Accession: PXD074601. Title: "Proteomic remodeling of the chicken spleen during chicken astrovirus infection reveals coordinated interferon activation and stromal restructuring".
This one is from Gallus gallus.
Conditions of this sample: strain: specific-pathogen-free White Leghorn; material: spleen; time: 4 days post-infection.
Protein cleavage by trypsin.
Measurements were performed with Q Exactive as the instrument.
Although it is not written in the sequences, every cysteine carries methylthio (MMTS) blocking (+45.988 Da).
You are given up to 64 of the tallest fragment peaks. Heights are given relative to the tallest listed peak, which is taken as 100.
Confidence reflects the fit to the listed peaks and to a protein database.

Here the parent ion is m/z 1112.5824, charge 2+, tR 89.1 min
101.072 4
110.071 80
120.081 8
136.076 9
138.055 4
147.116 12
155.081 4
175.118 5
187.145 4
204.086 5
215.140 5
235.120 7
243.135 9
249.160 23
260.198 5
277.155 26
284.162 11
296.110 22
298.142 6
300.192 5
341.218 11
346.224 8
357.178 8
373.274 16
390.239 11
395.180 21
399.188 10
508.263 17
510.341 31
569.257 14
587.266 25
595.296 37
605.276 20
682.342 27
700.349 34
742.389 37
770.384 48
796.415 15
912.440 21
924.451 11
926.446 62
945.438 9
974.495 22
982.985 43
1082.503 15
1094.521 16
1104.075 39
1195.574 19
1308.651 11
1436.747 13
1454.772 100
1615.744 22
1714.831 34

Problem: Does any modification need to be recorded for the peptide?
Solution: No.

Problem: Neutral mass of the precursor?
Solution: The calculation (m/z − 1.00728) × 2 returns 2223.150 Da.

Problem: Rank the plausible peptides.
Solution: YILENHPGTNSNFQVHLLK
Probability: 99%

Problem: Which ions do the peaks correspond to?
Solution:
- 260.198: y2 +LK
- 373.274: y3 +L
- 510.341: y4 +H
- 1454.772: y13
- 796.415: y14(2+) +H
- 974.495: y17(2+) +LEN
- 277.155: b2 +YI
- 390.239: b3 +L
- 770.384: b6 +ENH
- 924.451: b8 +PG
- 1615.744: b14
- 1714.831: b15 +V
- 926.446: b16(2+) +H
- 982.985: b17(2+) +L
- 1436.747: y13-H2O
- 605.276: b11-NH3(2+)
- 249.160: a2
- 742.389: a6
- 1104.075: prec-NH3(2+)
- 155.081: internal PG
- 215.140: internal LE-CO
- 235.120: internal HP
- 243.135: internal LE
- 357.178: internal LEN
- 101.072: Q immonium
- 110.071: H immonium
- 120.081: F immonium
- 136.076: Y immonium

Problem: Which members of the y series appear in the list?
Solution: y2, y3, y4, y13, y14 and y17.

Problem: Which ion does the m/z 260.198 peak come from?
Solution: Assignment for m/z 260.198: y2, i.e. the last 2 residues (LK), charge 1+.